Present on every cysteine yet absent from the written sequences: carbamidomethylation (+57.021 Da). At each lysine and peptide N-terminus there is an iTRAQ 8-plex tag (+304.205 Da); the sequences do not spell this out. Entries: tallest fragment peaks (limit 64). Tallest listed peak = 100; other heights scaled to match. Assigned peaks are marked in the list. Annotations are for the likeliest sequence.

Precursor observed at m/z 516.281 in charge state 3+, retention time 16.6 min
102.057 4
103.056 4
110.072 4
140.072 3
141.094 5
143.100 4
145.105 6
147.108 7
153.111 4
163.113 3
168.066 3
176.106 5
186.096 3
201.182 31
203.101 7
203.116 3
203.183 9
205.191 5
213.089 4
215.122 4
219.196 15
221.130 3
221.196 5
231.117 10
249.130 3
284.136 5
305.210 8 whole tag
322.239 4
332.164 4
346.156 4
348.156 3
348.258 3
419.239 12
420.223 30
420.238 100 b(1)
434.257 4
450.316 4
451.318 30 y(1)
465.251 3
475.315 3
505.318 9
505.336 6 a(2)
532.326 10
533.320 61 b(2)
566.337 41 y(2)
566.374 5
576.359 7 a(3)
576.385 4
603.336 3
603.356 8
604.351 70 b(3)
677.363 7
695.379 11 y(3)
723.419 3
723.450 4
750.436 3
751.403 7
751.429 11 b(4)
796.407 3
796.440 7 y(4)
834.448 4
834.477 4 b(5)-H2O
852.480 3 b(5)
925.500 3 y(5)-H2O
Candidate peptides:
1. DLAFTEDK (prob. 99%)
Formula: C55[13C]14H111N15[15N]2O22; Explained intensity: 54%; Bond coverage: 7 of 7; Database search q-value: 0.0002; Residues whose order the peaks leave open: none

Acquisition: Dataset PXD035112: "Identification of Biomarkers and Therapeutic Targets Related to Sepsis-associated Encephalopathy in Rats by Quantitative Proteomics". Species sampled: Rattus norvegicus. Recorded for this sample: strain: Sprague-Dawley; material: whole brain tissue; time: 24 h after surgery; mixed groups: cecal ligation and puncture sepsis and sham surgery. Protease: trypsin. Mass spectrometer: TripleTOF 5600.